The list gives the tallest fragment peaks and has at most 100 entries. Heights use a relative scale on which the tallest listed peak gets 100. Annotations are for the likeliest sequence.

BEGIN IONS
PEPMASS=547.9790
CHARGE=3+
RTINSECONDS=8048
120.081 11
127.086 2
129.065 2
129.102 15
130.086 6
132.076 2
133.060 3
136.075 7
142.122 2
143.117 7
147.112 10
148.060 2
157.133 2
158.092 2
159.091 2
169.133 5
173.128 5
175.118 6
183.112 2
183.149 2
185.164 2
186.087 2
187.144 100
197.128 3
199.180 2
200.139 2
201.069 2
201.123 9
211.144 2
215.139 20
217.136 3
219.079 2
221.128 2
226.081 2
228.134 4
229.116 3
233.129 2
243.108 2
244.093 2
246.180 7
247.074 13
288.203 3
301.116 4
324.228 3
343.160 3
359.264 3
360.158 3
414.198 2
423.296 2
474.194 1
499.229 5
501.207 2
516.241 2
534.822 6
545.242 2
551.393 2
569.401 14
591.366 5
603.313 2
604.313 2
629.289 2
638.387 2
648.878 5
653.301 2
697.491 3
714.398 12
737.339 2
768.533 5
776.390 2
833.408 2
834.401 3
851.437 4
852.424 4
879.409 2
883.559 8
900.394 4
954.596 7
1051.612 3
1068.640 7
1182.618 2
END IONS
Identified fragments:
y1: 147.11
y2: 246.18
y3: 359.26
y5: 569.40
y6: 697.49
y7: 768.53
y8: 883.56
y9: 954.60
y10: 1068.64
y10++: 534.82
y11++: 591.37
y12++: 648.88
y13++: 714.40
b2: 215.14
y1-H2O: 129.10
y1-NH3: 130.09
y10-NH3: 1051.61
b2-H2O: 197.13
a2: 187.14
internal-NA-CO: 158.09
internal-PI-CO: 183.15
internal-NA: 186.09
internal-AK: 200.14
internal-DI-CO: 201.12
internal-PI: 211.14
internal-MD-CO: 219.08
internal-IN: 228.13
internal-DI: 229.12
internal-MD: 247.07
internal-PIL: 324.23
internal-DIN: 343.16
internal-LMD: 360.16
internal-DINA: 414.20
internal-PILV: 423.30
Top hit: TLMDINADAKPILVK
Reliability: confident, 99%
Formula: C73H128N18O22S
Theoretical neutral mass: 1640.9171 Da
Precursor mass error: -1.2 ppm
Share of listed intensity explained: 69%
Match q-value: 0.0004
Neutral mass: 1640.915 Da

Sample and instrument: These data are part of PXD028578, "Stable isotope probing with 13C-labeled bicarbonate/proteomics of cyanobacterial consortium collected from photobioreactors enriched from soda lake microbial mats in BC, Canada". The sample was taken from Phormidium sp. OSCR. Sample details: material: cell pellet; treatment: 13C-bicarbonate (2% 13C); setting: stirred photobioreactor, 16:8 h light:dark. Cleaved with trypsin. Data were collected with HCD fragmentation on Q Exactive.